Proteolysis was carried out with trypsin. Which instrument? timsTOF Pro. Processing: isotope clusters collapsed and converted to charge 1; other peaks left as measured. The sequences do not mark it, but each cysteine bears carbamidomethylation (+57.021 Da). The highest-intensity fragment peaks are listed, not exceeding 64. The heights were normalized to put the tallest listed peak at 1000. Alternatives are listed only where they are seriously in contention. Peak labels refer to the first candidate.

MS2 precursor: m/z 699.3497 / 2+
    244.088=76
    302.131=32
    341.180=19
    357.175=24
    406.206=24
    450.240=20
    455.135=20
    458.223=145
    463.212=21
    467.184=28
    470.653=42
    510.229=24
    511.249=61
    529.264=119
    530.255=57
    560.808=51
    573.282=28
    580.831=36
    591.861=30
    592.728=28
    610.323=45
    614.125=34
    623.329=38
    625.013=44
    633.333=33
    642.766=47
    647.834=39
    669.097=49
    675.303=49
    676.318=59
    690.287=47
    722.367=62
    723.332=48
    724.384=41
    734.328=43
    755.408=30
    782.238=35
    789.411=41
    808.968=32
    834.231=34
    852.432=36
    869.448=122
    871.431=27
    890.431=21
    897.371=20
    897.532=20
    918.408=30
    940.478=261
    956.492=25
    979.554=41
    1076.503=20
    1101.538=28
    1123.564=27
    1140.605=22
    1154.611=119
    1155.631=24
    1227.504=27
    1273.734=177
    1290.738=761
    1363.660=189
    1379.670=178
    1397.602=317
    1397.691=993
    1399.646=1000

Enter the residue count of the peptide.
The peptide has 11 residues.

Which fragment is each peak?
1397.69 -> prec, 940.48 -> y8, 458.22 -> b3, 869.45 -> y7, 1154.61 -> y9, 529.26 -> b4, 722.37 -> y6, 511.25 -> b4-H2O, 676.32 -> b5, 789.41 -> b6, 633.33 -> y10-NH3(2+), 463.21 -> y4-NH3

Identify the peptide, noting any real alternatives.
DQK[hydroxyisobutyryl]AFLEEGFK (prob. 90%)

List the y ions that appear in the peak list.
y6, y7, y8 and y9.

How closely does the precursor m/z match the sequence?
The computed m/z is 699.3510; the error is therefore -1.9 ppm.

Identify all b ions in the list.
b3, b4, b5 and b6.

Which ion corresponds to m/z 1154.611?
It is y9 at m/z 1154.611: the last 9 residues (KAFLEEGFK), charge 1+.